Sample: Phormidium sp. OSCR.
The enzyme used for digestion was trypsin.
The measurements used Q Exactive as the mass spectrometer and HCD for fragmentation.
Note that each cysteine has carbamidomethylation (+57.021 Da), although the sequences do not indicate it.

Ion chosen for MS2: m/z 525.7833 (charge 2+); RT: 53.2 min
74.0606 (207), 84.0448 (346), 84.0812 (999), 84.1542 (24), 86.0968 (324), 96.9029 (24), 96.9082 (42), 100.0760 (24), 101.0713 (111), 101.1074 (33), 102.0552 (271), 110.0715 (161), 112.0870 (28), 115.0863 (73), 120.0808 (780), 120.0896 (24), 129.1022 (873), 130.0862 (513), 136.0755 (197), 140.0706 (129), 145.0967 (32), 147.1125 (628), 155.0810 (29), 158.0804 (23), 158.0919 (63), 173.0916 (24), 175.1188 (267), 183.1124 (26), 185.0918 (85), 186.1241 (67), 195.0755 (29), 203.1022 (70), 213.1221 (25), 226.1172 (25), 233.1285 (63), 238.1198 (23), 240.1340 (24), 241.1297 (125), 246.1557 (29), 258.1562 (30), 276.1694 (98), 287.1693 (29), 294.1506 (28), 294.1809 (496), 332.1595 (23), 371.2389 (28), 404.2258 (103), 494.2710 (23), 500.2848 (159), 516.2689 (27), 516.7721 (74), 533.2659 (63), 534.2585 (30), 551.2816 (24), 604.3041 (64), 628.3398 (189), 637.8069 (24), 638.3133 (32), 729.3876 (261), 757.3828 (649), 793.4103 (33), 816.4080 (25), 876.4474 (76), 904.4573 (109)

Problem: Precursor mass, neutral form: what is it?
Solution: Taking the proton mass 1.00728 off the m/z and then multiplying by 2 gives 1049.552 Da.

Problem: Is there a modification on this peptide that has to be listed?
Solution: No, nothing to report.

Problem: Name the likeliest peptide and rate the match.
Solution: {"TRLEQEFK": "99%"}

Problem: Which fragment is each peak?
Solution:
m/z 147.1125: y_1
m/z 294.1809: y_2
m/z 551.2816: y_4
m/z 793.4103: y_6
m/z 258.1562: b_2
m/z 371.2389: b_3
m/z 500.2848: b_4
m/z 628.3398: b_5
m/z 757.3828: b_6
m/z 904.4573: b_7
m/z 129.1022: y_1-H2O
m/z 130.0862: y_1-NH3
m/z 276.1694: y_2-H2O
m/z 533.2659: y_4-H2O
m/z 534.2585: y_4-NH3
m/z 241.1297: b_2-NH3
m/z 74.0606: a_1
m/z 729.3876: a_6
m/z 516.7721: p-H2O^2
m/z 84.0448: imm(E-H2O)
m/z 84.0812: imm(K-NH3)
m/z 86.0968: imm(L/I)
m/z 101.0713: imm(Q)
m/z 101.1074: imm(K)
m/z 102.0552: imm(E)
m/z 112.0870: imm(R-NH3)
m/z 120.0808: imm(F)

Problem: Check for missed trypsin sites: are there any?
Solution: missed=1; after R2.

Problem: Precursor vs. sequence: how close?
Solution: Calculated m/z: 525.7826; error: +1.4 ppm.

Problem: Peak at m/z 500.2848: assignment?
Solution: The annotation at m/z 500.2848 is b_4, which stands for the first 4 residues (TRLE), charge 1+.

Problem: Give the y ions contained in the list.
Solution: y1, y2, y4 and y6.